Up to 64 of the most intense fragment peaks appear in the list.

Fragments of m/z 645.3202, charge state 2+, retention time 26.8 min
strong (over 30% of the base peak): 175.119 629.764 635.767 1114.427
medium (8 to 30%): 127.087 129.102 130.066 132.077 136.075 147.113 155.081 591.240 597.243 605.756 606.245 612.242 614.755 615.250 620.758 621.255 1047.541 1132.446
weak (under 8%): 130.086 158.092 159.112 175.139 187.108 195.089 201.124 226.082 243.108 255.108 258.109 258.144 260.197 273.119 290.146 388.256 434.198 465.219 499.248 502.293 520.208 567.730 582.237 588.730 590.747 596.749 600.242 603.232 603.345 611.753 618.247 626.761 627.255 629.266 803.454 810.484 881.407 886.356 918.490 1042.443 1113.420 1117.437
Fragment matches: y1 at 147.113, y2 at 260.197, y3 at 388.256, y4 at 502.293, y5 at 603.345, y7 at 803.454, y8 at 918.490, y9 at 1047.541, b2 at 243.108, y1-H2O at 129.102, y1-NH3 at 130.086, b2-NH3 at 226.082
Proposed sequence: NQEDSITNQLK (confidence 0.90)
Modifications: none | Theoretical neutral mass: 1288.6259 Da | Precursor error: -0.0 ppm | Matched intensity: 12% | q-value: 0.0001 | Neutral mass: 1288.626 Da | Order taken from the database: N1-Q2, S5-I6

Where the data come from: The sample originates from Arabidopsis thaliana. The digestion used trypsin. MS/MS on Orbitrap Exploris 480, fragmentation by HCD.